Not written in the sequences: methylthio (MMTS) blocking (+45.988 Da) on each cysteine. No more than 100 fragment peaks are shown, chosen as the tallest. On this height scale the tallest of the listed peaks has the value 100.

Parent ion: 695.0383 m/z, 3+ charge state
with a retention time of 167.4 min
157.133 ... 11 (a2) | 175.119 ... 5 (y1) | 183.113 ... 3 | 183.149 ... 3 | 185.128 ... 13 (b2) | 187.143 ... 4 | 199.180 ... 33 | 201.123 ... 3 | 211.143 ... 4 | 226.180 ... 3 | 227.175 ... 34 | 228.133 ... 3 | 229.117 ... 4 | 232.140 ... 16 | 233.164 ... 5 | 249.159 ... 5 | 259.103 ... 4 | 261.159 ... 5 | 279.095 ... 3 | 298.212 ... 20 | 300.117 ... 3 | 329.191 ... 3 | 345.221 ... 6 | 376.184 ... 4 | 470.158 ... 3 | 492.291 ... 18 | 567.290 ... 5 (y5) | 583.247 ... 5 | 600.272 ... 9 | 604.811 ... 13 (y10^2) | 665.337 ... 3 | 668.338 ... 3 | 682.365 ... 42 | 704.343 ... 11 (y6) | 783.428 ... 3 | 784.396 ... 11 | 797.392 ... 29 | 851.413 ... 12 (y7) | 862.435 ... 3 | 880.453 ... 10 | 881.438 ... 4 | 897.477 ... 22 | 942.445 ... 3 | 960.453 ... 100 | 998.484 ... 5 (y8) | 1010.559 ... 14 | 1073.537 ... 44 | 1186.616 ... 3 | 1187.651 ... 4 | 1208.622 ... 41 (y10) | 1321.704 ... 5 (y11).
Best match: IATTDLFLPLFFHFGSTR
Chance of being right: 0.90
Calculated monoisotopic mass: 2082.0938 Da | Mass error: -0.4 ppm | Bond coverage: 8 of 17 | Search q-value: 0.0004 | Protein: DNA-binding protein RAP1 (RAP1, P11938) | Position in protein: 697-714 | Taxon: Saccharomyces cerevisiae | Observed mass: 2082.093 Da | Order taken from the database: I1-A2, T3-F7, P9-L10, F14-T17
Likely also present: ILALGGNSGNIIYDWFIGR/3 at m/z 693.71, with b2 227.175, y2 232.140, b3 298.212, y3 345.221, y4 492.291, b10 897.477, b11 1010.559

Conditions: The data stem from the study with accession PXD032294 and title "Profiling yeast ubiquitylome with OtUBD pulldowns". Material from Saccharomyces cerevisiae was analysed. Protein cleavage by trypsin. The instrument in this experiment was Q Exactive.